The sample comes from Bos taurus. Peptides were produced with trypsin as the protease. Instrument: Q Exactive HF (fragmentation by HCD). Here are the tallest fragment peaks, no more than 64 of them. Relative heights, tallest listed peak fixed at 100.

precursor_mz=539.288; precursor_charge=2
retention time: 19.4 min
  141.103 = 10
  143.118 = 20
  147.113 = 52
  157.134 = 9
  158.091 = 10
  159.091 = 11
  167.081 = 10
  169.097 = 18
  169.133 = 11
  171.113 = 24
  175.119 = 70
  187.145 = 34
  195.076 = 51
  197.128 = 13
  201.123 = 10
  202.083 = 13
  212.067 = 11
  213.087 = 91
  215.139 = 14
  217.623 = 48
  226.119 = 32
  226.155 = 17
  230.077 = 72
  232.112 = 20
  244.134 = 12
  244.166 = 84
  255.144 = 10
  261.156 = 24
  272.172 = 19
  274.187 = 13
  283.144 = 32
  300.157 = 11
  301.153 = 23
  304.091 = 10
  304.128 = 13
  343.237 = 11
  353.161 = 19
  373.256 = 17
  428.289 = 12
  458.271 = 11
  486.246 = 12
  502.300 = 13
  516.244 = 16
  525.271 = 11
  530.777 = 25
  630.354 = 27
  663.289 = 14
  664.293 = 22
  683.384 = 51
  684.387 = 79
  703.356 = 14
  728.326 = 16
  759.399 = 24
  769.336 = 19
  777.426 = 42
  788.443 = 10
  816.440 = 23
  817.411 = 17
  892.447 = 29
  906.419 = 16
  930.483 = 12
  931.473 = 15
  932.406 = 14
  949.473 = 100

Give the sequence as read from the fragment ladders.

In neutral form, the 2+ precursor at m/z 539.288 has a mass of 1076.561 Da.

From the C-terminus, the y series, with water plus one proton (19.018) as its origin:
y1 175.119: +156.101 = R
y2 274.187: +99.068 = V
y3 373.256: +99.069 = V
y4 502.300: +129.044 = E
y5 630.354: +128.054 = Q
y6 777.426: +147.072 = F
y7 892.447: +115.021 = D
y8 949.473: +57.026 = G
Subtracting the last y ion from MH+: 128.10 = K

KGDFQEVVR matches; calculated mass 1076.561 Da.

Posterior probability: 99%
Explained peaks: [(949.47, "y(8)"), (175.12, "y(1)"), (777.43, "y(6)"), (283.14, "b(3)-H2O"), (892.45, "y(7)"), (630.35, "y(5)"), (530.78, "prec-NH3^2"), (301.15, "b(3)"), (353.16, "b(6)^2"), (169.10, "b(2)-NH3"), (373.26, "y(3)"), (931.47, "y(8)-H2O"), (502.30, "y(4)"), (274.19, "y(2)"), (158.09, "y(1)-NH3")]